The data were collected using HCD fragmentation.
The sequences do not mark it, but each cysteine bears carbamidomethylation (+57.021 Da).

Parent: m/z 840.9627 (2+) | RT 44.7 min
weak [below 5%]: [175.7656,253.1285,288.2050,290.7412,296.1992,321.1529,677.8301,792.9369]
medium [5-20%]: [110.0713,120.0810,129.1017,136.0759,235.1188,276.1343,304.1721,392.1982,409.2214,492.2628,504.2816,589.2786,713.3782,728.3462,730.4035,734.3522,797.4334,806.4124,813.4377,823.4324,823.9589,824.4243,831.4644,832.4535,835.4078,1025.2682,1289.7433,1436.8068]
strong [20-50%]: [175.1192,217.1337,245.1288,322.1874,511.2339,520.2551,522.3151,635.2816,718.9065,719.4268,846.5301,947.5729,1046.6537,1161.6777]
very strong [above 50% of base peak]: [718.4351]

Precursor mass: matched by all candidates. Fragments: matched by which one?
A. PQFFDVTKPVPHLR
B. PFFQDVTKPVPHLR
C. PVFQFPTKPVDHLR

Answer: B
A count of matched b and y ions gives 12 for A, 17 for B and 2 for C.

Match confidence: firm
Labelled peaks: 718.44 is y6+; 245.13 is b2+; 522.32 is y4+; 947.57 is y8+; 217.13 is a2+; 520.26 is b4+; 175.12 is y1+; 718.91 is y12++; 635.28 is b5+; 846.53 is y7+; 1161.68 is y10+; 1046.65 is y9+; 832.45 is precursor-NH3++; 110.07 is immonium H; 1289.74 is y11+; 734.35 is b6+; 276.13 is int FQ; 235.12 is int PH; 392.20 is b3+; 120.08 is immonium F; 1436.81 is y12+; 492.26 is a4+; 835.41 is b7+; 288.21 is y2+